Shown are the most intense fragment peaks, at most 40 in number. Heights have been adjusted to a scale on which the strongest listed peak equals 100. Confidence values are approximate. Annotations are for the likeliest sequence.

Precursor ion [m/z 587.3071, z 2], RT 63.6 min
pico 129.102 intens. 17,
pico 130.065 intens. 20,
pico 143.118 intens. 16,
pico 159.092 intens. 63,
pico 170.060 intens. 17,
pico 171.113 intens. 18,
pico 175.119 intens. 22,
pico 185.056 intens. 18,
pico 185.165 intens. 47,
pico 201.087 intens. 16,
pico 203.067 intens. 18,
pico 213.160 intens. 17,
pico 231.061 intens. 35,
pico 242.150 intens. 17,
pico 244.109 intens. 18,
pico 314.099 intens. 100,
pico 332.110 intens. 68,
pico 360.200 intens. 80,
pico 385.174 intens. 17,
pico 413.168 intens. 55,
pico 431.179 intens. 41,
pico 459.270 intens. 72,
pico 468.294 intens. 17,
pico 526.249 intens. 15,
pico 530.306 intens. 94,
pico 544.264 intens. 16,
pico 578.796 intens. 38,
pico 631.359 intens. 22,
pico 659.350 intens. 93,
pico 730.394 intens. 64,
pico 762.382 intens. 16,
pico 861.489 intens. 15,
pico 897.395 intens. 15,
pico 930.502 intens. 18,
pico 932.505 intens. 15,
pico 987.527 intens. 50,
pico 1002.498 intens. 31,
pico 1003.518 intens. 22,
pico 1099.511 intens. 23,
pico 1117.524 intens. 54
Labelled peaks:
| m/z | ion |
|---|---|
| 468.294 | y4+ |
| 631.359 | y5+ +Y |
| 930.502 | y8+ +AEV |
| 987.527 | y9+ +G |
| 244.109 | b2+ +WG |
| 129.102 | y1-H2O+ |
| 578.796 | p-NH3++ |
| 159.092 | immonium W |
Likeliest peptide: WGAEVYHALK
Chance of being right: 0.90
Modified residues: none | Theoretical neutral mass: 1172.5978 Da | Precursor mass error: +1.5 ppm | Precursor neutral mass: 1172.600 Da
Apparently also in the isolation window: DDTVIVDGGGTAEAVANR (3+), giving y1+ 175.119, b2+ 231.061, b3+ 332.110, y3+ 360.200, b4+ 431.179, y4+ 459.270, y5+ 530.306, b5+ 544.264, y6+ 659.350, y11+ 1002.498, y12+ 1117.524

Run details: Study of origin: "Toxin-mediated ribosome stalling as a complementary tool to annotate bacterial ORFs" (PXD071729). Origin (species): Mycobacterium tuberculosis H37Rv. Digestion was done with trypsin. What were the spectra measured on? Orbitrap Eclipse.